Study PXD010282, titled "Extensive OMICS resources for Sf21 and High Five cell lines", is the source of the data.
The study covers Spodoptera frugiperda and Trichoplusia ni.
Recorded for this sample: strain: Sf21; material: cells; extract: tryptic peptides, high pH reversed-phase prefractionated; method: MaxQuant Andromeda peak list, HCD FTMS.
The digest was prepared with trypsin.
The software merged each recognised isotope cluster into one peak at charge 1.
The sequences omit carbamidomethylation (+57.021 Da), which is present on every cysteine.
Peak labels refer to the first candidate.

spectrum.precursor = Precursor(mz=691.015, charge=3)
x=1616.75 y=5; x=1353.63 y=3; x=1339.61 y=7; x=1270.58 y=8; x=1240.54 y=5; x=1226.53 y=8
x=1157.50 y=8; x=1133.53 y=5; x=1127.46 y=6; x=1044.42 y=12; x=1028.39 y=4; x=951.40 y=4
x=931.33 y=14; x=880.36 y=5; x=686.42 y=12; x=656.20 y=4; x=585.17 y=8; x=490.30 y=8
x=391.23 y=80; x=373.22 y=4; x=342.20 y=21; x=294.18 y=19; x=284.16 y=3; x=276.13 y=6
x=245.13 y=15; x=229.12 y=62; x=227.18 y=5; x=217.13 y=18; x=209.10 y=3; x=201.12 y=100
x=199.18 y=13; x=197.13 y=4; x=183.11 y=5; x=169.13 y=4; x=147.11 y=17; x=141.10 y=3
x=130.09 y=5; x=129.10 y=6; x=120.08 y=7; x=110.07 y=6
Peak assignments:
* 147.11 = y1 +K
* 294.18 = y2 +F
* 391.23 = y3 +P
* 490.30 = y4 +V
* 686.42 = y6 +PV
* 1133.53 = y10
* 1616.75 = y14
* 229.12 = b2 +DL
* 342.20 = b3 +L
* 1270.58 = b11
* 129.10 = y1-H2O
* 130.09 = y1-NH3
* 373.22 = y3-H2O
* 201.12 = a2
* 169.13 = PV-CO internal
* 197.13 = PV internal
* 199.18 = LL-CO internal
* 209.10 = AH internal
* 217.13 = PF-CO internal
* 227.18 = LL internal
* 245.13 = PF internal
* 276.13 = FQ internal
* 110.07 = immonium H
* 120.08 = immonium F
Sequence: DLLIFQAHGDCDPVVPFK, probability 99%
Modified residues: only the fixed ones
Formula: C95H143N23O27S
Cleavages seen: 10 of 17
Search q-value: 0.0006
From protein: palmitoyl-protein hydrolase (LOC118272632, A0A2H1X153)
Protein positions: 155-172
Species: Spodoptera frugiperda
Measured neutral mass: 2070.023 Da